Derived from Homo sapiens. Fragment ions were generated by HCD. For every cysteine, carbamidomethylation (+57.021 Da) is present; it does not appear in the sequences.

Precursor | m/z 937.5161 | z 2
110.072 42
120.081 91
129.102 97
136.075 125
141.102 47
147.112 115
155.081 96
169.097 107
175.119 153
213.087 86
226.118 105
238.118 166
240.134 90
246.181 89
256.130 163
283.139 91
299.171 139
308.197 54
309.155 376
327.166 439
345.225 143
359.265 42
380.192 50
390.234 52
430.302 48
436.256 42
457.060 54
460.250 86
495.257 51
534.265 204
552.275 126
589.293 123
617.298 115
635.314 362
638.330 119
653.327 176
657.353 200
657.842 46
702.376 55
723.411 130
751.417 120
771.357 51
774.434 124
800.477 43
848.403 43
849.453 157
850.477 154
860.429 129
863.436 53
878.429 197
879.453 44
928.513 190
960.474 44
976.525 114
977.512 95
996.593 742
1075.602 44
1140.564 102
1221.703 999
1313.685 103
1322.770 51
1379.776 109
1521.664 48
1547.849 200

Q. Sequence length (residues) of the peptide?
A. 21 amino acid residues.

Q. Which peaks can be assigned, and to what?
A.
147.112  y1 +K
246.181  y2 +V
359.265  y3 +I
430.302  y4 +A
996.593  y10
1221.703  y13 +PGA
1379.776  y15 +GT
1547.849  y17 +PA
774.434  y17 2+
155.081  b2 +PG
256.130  b3 +T
327.166  b4 +A
495.257  b6 +PA
552.275  b7 +G
653.327  b8 +T
878.429  b11 +PGA
1313.685  b16
129.102  y1-H2O
238.118  b3-H2O
309.155  b4-H2O
534.265  b7-H2O
635.314  b8-H2O
860.429  b11-H2O
299.171  a4
928.513  p-H2O 2+
141.102  internal-AP-CO
169.097  internal-AP
226.118  internal-PAG
240.134  internal-APA
308.197  internal-PPL
436.256  internal-PPLAG

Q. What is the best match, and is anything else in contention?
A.
  PGTAPAGTPGAPPLAGMAIVK 99%

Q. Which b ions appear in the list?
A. b2, b3, b4, b6, b7, b8, b11 and b16.